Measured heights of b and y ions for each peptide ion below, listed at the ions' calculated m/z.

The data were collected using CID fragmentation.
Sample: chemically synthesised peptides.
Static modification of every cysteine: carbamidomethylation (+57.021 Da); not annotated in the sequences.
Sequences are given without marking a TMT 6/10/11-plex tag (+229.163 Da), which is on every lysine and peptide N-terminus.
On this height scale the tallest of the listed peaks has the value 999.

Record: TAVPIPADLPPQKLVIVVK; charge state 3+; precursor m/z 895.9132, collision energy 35
287.71 10 y3++
331.22 80 b1
376.28 90 y1
402.26 230 b2
475.34 80 y2
501.32 490 b3
574.41 70 y3
598.38 30 b4
628.96 10 y7++
687.50 110 y4
692.99 10 y8++
711.46 250 b5
741.51 50 y9++
786.57 80 y5
790.04 559 y10++
808.51 10 b6
846.58 999 y11++
879.55 30 b7
899.65 30 y6
904.09 20 y12++
939.61 20 y13++
950.59 50 b14++
988.14 529 y14++
994.58 320 b8
1000.12 100 b15++
1044.68 20 y15++
1056.66 60 b16++
1093.21 599 y16++
1106.20 100 b17++
1107.66 180 b9
1142.74 90 y17++
1155.73 80 b18++
1178.26 80 y18++
1204.71 10 b10
1256.91 50 y7
1482.02 50 y9
1579.07 100 y10

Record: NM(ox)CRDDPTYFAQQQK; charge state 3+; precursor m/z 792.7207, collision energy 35
376.28 67 y1
461.71 67 b5++
504.33 67 y2
519.22 999 b6++
632.39 67 y3
670.36 67 y9++
699.80 33 b9++
727.88 33 y10++
760.45 433 y4
773.34 200 b10++
831.49 67 y5
872.88 67 b12++
936.91 67 b13++
978.56 33 y6
1000.94 67 b14++
1037.43 33 b6
1339.72 500 y9
1454.75 67 y10

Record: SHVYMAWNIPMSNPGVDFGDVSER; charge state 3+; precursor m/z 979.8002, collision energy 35
358.70 49 b4++
391.19 49 y3
424.22 24 b5++
454.26 24 b2
459.74 146 b6++
490.26 97 y4
512.24 24 y9++
552.78 97 b7++
553.33 122 b3
589.28 146 y11++
605.29 49 y5
609.80 682 b8++
646.30 49 y12++
662.31 122 y6
666.34 901 b9++
689.82 49 y13++
714.87 97 b10++
716.39 122 b4
755.34 49 y14++
780.39 122 b11++
803.86 536 y15++
809.38 171 y7
823.90 97 b12++
847.43 244 b5
860.40 146 y16++
880.93 341 b13++
917.43 146 y17++
918.47 268 b6
924.41 244 y8
929.45 171 b14++
957.96 999 b15++
1007.50 195 b16++
1010.47 73 y18++
1023.47 73 y9
1045.98 49 y19++
1065.01 97 b17++
1080.50 97 y10
1104.55 97 b7
1111.50 49 y20++
1138.55 97 b18++
1167.06 49 b19++
1177.55 585 y11
1193.04 49 y21++
1218.59 97 b8
1224.57 97 b20++
1242.57 24 y22++
1274.10 146 b21++
1291.59 122 y12
1311.10 73 y23++
1317.62 49 b22++
1331.68 585 b9
1378.62 73 y13
1382.14 97 b23++
1509.66 24 y14
1559.77 24 b11
1606.72 439 y15
1719.80 24 y16
1760.84 49 b13

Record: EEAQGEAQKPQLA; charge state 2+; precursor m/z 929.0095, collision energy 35
331.20 20 y3
359.21 50 b1
428.25 100 y4
488.26 130 b2
557.33 50 y8++
559.29 120 b3
649.87 20 y10++
687.35 190 b4
715.39 999 b9++
744.37 90 b5
749.91 40 y12++
763.91 70 b10++
785.51 160 y5
827.94 460 b11++
873.42 360 b6
884.49 989 b12++
913.57 150 y6
944.45 120 b7
984.60 250 y7
1072.51 200 b8
1113.65 30 y8
1170.67 160 y9
1298.73 90 y10
1369.76 160 y11
1429.77 450 b9
1498.81 40 y12

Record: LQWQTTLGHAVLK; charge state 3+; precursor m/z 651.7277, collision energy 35
330.24 30 y4++
376.28 20 y1
483.82 40 y7++
584.87 10 y9++
588.43 999 y3
657.39 40 b3
659.47 629 y4
683.38 819 b10++
732.91 579 b11++
741.94 20 y11++
785.45 100 b4
789.45 150 b12++
796.52 140 y5
805.96 30 y12++
853.55 220 y6
886.50 60 b5
966.63 30 y7
987.55 110 b6
1100.63 190 b7
1157.65 390 b8

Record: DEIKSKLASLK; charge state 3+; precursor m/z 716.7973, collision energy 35
345.20 851 b1
376.28 795 y1
472.79 185 b4++
474.24 259 b2
489.36 463 y2
516.31 74 b5++
559.39 259 y6++
576.39 240 y3
587.32 185 b3
602.91 555 y7++
647.43 296 y4
694.94 999 b6++
751.48 277 b7++
760.51 203 y5
781.53 203 y8++
787.00 352 b8++
830.52 203 b9++
838.08 370 y9++
887.06 277 b10++
902.60 444 y10++
944.58 148 b4
1031.61 55 b5
1117.77 37 y6
1204.80 92 y7

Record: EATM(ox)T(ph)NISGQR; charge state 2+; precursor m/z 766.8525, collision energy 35
303.18 30 y2
337.68 30 y6++
359.21 160 b1
360.20 140 y3
430.25 649 b2
447.23 380 y4
531.30 130 b3
552.23 20 y9++
560.32 110 y5
587.75 40 y10++
674.36 999 y6
678.33 160 b4
855.37 40 y7
859.35 30 b5
973.39 30 b6
1002.41 30 y8
1086.47 220 b7
1103.46 60 y9
1173.51 20 b8
1174.49 110 y10
1230.53 20 b9
1358.59 60 b10

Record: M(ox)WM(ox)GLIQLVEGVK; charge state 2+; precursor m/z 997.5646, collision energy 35
376.28 666 y1
532.37 999 y3
661.41 666 y4
760.48 333 y5
873.56 333 y6
1114.70 333 y8
1284.81 333 y10

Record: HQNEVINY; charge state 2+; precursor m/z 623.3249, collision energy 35
296.12 120 y2
367.23 10 b1
369.69 50 b4++
409.21 50 y3
419.22 240 b5++
475.77 140 b6++
495.29 10 b2
508.28 20 y4
532.79 999 b7++
738.37 40 b4
837.44 200 b5
950.53 340 b6

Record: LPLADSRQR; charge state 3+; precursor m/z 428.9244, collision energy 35
175.12 30 y1
230.14 20 y3++
273.66 999 y4++
303.18 20 y2
343.25 70 b1
471.76 30 y8++
491.80 30 b7++
553.39 30 b3
555.83 30 b8++
739.46 260 b5

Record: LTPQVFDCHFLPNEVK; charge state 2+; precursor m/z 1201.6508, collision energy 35
343.25 20 b1
376.28 130 y1
444.30 150 b2
475.34 130 y2
604.39 40 y3
664.34 20 b9++
669.41 80 b4
718.43 30 y4
737.87 60 b10++
768.48 120 b5
794.41 50 b11++
815.48 999 y5
817.91 60 y11++
867.45 20 y12++
915.55 110 b6
928.57 300 y6
931.48 20 y13++
964.48 60 b14++
980.00 300 y14++
1014.02 40 b15++
1030.58 779 b7
1075.63 170 y7
1190.61 30 b8
1212.69 50 y8
1327.67 130 b9
1372.72 480 y9
1474.73 260 b10
1487.75 90 y10
1587.82 559 b11
1634.82 130 y11
1684.87 10 b12
1733.89 20 y12
1798.91 20 b13
1927.96 70 b14
1959.00 160 y14

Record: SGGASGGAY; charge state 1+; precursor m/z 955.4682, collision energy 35
317.20 70 b1
374.22 60 b2
431.25 160 b3
502.28 290 b4
589.31 300 b5
639.27 20 y8
646.34 240 b6
703.36 609 b7
774.39 999 b8